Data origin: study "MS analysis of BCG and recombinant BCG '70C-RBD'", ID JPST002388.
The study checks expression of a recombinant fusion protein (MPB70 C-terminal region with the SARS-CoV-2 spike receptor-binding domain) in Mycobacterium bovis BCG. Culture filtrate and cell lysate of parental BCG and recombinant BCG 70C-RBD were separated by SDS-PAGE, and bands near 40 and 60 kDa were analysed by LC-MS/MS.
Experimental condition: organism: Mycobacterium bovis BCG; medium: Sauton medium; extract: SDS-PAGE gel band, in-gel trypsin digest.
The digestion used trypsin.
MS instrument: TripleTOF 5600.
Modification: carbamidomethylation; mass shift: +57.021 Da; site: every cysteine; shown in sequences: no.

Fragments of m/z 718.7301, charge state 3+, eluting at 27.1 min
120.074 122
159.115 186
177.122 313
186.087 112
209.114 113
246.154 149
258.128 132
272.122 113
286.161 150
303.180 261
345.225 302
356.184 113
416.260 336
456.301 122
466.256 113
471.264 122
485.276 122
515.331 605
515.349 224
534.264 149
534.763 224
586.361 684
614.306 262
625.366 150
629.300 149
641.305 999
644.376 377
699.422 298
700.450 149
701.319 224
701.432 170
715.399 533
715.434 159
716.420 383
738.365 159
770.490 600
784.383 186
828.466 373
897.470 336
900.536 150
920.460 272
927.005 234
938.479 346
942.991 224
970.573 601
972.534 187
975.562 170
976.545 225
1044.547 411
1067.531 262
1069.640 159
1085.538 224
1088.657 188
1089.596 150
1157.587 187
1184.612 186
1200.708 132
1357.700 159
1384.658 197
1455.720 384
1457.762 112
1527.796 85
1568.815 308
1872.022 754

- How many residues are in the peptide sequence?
  21 residues in total.

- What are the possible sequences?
  - AHFDGLPVTFVAEAIAVLGAR	99%

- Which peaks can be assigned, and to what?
  246.154,y2
303.180,y3
416.260,y4
515.331,y5
586.361,y6
770.490,y8
970.573,y10
1069.640,y11
641.305,b6
738.365,b7
938.479,b9
1085.538,b10
1184.612,b11
1455.720,b14
1568.815,b15
920.460,b9-18
1067.531,b10-18
534.264,b10-18^2+
272.122,internal-AEA

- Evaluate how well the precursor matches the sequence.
  That is an error of +2.4 ppm, since the calculated m/z is 718.7284.

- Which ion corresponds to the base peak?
  m/z 641.305 = b6; the first 6 residues (AHFDGL), charge 1+.

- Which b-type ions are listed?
  b6, b7, b9, b10, b11, b14 and b15.

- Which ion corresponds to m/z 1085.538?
  The ion b10 gives the peak at m/z 1085.538; it corresponds to the first 10 residues (AHFDGLPVTF), charge 1+.